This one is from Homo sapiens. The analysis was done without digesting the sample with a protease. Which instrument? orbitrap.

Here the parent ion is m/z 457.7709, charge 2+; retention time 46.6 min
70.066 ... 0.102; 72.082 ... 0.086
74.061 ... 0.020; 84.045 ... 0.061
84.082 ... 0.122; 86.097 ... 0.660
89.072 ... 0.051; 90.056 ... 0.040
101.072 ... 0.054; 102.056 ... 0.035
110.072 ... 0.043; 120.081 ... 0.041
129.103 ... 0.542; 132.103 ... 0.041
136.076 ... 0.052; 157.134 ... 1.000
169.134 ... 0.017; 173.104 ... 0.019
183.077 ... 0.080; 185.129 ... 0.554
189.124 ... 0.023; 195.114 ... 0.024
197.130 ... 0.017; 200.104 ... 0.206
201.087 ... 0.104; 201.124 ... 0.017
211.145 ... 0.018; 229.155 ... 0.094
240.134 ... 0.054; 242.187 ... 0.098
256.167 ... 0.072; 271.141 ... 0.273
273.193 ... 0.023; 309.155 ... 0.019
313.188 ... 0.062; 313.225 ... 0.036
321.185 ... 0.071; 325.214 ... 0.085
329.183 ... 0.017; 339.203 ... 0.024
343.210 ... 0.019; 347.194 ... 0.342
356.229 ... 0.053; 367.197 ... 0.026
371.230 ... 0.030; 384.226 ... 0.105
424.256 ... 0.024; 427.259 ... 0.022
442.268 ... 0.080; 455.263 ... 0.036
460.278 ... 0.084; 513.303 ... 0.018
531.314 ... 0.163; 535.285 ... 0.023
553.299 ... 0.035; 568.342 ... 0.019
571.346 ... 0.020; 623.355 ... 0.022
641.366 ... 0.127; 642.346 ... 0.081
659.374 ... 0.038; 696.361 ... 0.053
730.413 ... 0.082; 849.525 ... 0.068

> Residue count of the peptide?
The peptide has 9 residues.

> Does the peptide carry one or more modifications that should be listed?
No.

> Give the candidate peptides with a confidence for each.
ALAQAIKEA, 0.99

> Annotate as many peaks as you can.
ion	m/z
y1	90.056
y3	347.194
y4	460.278
y5	531.314
y6	659.374
y7	730.413
b2	185.129
b3	256.167
b4	384.226
b5	455.263
b6	568.342
y2-18	201.087
y3-18	329.183
y4-18	442.268
y5-18	513.303
y6-18	641.366
y6-17	642.346
y6-18^2	321.185
b4-17	367.197
a2	157.134
a4	356.229
internal-AQ	200.104
internal-IK	242.187
internal-AQA	271.141
internal-LAQ	313.188
internal-AIK	313.225
internal-IKE	371.230
Imm-E-18	84.045
Imm-K-17	84.082
Imm-L/I	86.097
Imm-Q	101.072
Imm-E	102.056

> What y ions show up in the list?
y1, y3, y4, y5, y6 and y7.

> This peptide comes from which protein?
Band 4.1-like protein 3 (EPB41L3, Q9Y2J2), residues 1052 to 1060.

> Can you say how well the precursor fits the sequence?
Error in ppm: +4.3 (calculated m/z 457.7689).

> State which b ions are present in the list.
b2, b3, b4, b5 and b6.